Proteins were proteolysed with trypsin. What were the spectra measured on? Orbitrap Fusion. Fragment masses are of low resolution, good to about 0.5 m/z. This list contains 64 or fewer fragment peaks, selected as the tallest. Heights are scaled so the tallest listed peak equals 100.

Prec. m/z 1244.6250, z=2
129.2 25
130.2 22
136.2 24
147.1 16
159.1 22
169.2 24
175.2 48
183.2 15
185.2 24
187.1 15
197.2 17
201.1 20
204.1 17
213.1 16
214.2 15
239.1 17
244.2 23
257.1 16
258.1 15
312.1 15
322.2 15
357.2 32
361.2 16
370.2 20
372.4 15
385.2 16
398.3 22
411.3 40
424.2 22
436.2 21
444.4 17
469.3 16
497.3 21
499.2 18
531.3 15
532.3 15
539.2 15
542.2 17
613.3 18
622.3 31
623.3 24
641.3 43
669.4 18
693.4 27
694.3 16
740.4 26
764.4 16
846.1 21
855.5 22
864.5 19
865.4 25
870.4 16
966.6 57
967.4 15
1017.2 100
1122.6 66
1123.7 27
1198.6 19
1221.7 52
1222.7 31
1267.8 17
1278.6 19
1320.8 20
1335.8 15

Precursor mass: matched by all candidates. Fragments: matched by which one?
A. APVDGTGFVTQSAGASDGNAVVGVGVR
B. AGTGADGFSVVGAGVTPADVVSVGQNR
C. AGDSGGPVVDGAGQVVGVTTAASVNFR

Candidate C: AGDSGGPVVDGAGQVVGVTTAASVNFR. Count of matched b and y ions: 3 for A, 3 for B and 18 for C.

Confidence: 0.99
Matched peaks:
  1122.6 y11
  966.6 y9
  1221.7 y12
  175.2 y1
  641.3 b8
  622.3 y5
  1222.7 y12 isotope
  1123.7 y11 isotope
  693.4 y6
  740.4 b9
  129.2 b2
  865.4 y8
  244.2 b3
  855.5 b10
  436.2 y3
  1320.8 y13
  370.2 b5-H2O
  613.3 a8
  542.2 b7
  1267.8 b15
  764.4 y7
  322.2 y2